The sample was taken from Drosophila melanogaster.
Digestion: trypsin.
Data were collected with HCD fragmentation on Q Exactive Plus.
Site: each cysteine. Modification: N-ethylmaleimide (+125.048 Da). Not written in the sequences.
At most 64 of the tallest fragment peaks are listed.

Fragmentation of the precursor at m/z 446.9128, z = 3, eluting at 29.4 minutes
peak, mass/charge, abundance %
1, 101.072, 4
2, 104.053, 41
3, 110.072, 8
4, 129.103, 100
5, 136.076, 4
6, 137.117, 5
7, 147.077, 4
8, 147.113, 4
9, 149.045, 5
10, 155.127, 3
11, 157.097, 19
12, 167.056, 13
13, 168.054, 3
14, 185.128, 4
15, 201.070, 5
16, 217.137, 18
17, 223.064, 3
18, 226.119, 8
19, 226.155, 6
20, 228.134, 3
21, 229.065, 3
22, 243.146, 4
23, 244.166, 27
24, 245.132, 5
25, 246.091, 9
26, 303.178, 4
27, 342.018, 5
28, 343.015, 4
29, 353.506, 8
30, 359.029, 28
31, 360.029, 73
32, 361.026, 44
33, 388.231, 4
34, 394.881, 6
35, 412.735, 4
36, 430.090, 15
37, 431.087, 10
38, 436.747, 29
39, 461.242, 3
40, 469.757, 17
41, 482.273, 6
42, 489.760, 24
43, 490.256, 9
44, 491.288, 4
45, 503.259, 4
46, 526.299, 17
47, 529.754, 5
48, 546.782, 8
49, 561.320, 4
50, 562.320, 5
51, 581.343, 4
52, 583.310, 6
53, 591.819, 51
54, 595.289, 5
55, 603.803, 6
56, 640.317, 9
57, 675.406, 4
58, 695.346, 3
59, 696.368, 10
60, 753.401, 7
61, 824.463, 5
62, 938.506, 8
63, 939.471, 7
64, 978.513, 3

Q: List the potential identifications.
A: GVMINKDVTHPK, probability 99%

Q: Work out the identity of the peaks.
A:
104.053: immonium M
110.072: immonium H
129.103: a2
147.113: y1
157.097: b2
217.137: int. MI-CO
226.155: y2-H2O
228.134: int. IN
243.146: int. NK
244.166: y2
245.132: int. MI
394.881: y10 3+
412.735: y7 2+
461.242: y8-NH3 2+
469.757: y8 2+
482.273: y4
526.299: y9 2+
581.343: y5
583.310: y10-NH3 2+
591.819: y10 2+
696.368: y6
824.463: y7
938.506: y8
Probable second peptide in the scan: MNNPQLHDVNR, charge 3, m/z 446.55; its peaks: b2 246.091, y3 388.231, y4 503.259, y5 640.317, y6 753.401, y8 978.513